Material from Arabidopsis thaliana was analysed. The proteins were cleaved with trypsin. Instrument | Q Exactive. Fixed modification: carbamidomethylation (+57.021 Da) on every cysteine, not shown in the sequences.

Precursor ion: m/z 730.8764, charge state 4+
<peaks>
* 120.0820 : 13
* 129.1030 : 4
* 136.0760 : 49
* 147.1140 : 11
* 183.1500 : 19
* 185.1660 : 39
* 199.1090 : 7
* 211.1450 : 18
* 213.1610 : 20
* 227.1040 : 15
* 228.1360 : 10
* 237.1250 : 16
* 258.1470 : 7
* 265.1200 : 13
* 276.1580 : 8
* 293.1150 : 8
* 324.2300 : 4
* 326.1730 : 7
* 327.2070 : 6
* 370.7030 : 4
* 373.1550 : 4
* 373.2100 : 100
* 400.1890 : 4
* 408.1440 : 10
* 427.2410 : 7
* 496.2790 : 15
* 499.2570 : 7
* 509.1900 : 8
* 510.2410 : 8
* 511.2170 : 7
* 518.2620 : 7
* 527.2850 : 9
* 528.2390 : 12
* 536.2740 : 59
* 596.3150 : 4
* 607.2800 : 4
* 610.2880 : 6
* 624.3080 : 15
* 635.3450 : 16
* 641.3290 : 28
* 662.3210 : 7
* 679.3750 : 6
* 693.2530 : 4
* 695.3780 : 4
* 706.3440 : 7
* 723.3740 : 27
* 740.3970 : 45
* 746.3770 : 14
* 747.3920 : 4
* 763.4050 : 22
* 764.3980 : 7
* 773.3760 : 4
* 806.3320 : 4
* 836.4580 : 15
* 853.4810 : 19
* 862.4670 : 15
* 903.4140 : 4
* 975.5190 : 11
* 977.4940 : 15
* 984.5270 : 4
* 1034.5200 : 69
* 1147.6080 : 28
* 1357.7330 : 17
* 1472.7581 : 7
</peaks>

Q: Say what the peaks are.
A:
  147.1140 y1 +K
  276.1580 y2 +E
  373.2100 y3 +P
  536.2740 y4 +Y
  635.3450 y5 +V
  763.4050 y6 +Q
  862.4670 y7 +V
  977.4940 y8 +D
  1034.5200 y9 +G
  1147.6080 y10 +L
  1357.7330 y12 +PL
  679.3750 y12^2+
  1472.7581 y13 +D
  213.1610 b2 +VI
  527.2850 b5 +ENA
  641.3290 b6 +N
  740.3970 b7 +V
  853.4810 b8 +I
  984.5270 b9 +M
  129.1030 y1-H2O
  258.1470 y2-H2O
  518.2620 y4-H2O
  746.3770 y6-NH3
  624.3080 b6-NH3
  723.3740 b7-NH3
  836.4580 b8-NH3
  185.1660 a2
  183.1500 PL-CO internal
  199.1090 PE-CO internal
  211.1450 PL internal
  227.1040 PE internal
  228.1360 VQ internal
  237.1250 TY-CO internal
  265.1200 TY internal
  293.1150 YE internal
  324.2300 PLL internal
  326.1730 DPL internal
  327.2070 NVI internal
  408.1440 YED internal
  496.2790 PLLGD internal
  509.1900 TYED internal
  136.0760 imm Y

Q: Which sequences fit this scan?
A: VIENANVIMATYEDPLLGDVQVYPEK, 0.99